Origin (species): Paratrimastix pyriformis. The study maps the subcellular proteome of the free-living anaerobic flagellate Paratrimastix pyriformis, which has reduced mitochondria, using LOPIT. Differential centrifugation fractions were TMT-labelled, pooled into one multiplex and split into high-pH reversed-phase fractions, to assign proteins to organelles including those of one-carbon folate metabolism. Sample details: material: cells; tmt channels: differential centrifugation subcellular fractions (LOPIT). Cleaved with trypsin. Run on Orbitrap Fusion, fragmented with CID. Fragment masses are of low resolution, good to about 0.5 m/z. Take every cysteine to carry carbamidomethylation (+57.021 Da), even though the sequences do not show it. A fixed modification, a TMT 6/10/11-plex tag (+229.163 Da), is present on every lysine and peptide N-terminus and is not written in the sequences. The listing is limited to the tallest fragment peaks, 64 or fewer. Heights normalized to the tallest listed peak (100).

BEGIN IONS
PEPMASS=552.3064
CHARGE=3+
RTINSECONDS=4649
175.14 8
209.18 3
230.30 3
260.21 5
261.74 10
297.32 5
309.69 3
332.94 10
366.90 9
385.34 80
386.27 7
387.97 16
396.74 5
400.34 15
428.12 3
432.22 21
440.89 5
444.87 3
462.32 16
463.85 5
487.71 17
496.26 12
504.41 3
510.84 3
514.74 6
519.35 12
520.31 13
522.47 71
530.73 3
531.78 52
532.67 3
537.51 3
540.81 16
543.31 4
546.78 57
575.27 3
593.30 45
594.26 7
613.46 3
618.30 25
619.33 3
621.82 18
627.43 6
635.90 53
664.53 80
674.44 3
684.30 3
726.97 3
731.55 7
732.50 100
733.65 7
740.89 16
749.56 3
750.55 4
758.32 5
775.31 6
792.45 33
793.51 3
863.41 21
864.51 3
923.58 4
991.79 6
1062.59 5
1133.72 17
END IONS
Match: AVFANMQAAHPIR, probability 99%
Modifications: only the fixed ones
Formula: C71[13C]4H120N21[15N]O18S
Intensity explained: 82%
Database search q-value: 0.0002
Protein: Pyruvate:ferredoxin oxidoreductase (PAPYR_7937, A0ABQ8UEB4)
Residues: 413-425
Annotated peaks: {"y1": 175.14, "y4++": 261.74, "y5++": 297.32, "y6++": 332.94, "b5++": 366.90, "y3": 385.34, "y3 isotope": 386.27, "y7++": 396.74, "b2": 400.34, "b6++": 432.22, "y8++": 462.32, "b7++": 496.26, "y4-H2O": 504.41, "y9++ or a3": 519.35, "y4": 522.47, "b8++": 531.78, "parent-H2O+++": 546.78, "y5": 593.30, "y5 isotope": 594.26, "b4": 618.30, "b4 isotope": 619.33, "b10++": 635.90, "y6": 664.53, "b5": 732.50, "b5 isotope": 733.65, "b12++": 740.89, "y7": 792.45, "y7 isotope": 793.51, "b6": 863.41, "b6 isotope": 864.51, "y8": 923.58, "b8": 1062.59, "b9": 1133.72}